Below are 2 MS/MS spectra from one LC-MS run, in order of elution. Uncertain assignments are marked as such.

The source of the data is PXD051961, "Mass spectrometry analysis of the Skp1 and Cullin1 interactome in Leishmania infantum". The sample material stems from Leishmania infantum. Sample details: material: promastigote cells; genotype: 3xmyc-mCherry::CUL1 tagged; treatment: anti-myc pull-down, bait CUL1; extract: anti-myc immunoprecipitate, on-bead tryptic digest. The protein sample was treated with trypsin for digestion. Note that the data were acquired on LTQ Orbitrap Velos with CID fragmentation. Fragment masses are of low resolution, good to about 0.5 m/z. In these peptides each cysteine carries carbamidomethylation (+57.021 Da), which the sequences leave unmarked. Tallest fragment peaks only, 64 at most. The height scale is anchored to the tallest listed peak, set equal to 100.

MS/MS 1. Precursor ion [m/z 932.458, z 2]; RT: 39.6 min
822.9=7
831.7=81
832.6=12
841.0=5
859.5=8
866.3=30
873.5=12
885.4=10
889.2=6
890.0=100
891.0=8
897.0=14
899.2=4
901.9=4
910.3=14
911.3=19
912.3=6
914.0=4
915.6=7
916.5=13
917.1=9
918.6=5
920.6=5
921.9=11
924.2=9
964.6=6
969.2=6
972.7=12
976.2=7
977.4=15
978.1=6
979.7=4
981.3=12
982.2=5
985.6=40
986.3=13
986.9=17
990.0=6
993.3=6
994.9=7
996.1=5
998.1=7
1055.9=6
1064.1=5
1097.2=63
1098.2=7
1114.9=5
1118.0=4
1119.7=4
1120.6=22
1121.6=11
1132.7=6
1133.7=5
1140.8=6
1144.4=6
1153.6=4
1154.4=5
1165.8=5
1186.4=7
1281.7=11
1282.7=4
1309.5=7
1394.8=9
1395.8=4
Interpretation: unassigned

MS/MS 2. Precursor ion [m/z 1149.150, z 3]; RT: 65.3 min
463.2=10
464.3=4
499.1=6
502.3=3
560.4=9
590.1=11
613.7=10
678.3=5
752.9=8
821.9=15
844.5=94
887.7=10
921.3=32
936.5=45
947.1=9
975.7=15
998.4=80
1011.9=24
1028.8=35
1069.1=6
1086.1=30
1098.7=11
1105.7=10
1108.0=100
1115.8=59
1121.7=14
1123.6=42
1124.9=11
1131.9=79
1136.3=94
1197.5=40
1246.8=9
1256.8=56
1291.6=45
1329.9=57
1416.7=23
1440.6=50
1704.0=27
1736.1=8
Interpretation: unknown